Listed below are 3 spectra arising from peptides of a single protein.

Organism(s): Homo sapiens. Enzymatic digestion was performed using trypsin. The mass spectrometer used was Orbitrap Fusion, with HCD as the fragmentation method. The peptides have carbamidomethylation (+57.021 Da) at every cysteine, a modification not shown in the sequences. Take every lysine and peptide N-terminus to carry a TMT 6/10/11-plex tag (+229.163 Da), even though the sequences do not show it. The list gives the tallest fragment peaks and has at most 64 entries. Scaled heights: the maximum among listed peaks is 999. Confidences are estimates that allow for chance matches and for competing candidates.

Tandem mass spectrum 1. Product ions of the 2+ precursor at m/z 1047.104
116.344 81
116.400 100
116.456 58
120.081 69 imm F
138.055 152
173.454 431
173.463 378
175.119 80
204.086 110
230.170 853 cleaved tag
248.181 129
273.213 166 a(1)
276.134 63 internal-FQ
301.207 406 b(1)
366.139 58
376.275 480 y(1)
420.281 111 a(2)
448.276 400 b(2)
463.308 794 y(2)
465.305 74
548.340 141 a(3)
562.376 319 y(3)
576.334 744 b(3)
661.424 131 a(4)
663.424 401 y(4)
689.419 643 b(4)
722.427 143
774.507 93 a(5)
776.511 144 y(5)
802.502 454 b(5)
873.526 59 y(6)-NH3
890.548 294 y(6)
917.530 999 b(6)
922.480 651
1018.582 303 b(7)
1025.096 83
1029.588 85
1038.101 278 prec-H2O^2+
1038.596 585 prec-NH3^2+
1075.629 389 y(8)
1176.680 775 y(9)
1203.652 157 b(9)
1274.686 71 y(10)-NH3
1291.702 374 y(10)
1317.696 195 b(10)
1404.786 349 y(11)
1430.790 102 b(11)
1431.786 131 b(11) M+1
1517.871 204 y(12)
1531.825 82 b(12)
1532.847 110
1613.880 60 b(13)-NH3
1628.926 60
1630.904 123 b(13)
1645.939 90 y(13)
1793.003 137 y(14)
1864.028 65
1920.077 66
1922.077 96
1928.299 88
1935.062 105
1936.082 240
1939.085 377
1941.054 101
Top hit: AFQLLDTGQNLTVSK
Confidence: secure

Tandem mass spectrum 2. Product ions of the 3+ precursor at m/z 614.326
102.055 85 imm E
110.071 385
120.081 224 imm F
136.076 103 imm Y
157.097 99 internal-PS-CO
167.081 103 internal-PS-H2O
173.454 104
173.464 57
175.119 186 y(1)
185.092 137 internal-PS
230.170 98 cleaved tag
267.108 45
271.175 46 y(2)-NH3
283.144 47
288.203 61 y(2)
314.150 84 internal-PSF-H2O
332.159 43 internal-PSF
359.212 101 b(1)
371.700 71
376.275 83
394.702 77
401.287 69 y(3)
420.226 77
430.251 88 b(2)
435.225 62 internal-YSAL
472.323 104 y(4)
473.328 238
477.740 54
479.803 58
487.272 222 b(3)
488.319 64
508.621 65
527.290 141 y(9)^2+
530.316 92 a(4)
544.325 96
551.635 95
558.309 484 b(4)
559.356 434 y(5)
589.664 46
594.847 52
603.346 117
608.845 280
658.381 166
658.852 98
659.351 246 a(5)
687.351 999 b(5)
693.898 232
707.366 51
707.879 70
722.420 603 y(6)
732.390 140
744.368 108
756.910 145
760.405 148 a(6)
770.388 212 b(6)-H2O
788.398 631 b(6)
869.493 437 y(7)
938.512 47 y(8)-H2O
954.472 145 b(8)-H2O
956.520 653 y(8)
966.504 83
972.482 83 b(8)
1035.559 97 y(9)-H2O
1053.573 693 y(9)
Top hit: EAGAETPSFYSALLR
Confidence: secure

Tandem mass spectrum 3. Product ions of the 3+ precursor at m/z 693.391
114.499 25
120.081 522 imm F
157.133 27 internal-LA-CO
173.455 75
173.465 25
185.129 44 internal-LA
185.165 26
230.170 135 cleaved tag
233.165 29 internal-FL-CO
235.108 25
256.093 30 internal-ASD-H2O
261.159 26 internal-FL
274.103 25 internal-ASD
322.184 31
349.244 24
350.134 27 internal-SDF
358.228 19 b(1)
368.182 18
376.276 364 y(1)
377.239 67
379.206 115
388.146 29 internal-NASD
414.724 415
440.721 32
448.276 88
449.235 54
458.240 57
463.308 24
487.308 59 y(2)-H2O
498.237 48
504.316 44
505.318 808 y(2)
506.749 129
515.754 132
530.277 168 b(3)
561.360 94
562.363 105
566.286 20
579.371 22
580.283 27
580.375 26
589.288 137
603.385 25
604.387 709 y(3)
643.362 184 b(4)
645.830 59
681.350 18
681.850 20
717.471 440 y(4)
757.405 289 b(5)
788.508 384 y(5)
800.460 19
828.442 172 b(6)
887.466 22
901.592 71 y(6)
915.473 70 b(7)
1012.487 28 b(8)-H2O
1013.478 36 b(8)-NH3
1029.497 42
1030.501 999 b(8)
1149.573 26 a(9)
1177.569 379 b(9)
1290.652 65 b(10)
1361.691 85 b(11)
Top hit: QGDINASDFLALVEK
Confidence: secure

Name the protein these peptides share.
EF-hand calcium-binding domain-containing protein 6 (EFCAB6, Q5THR3).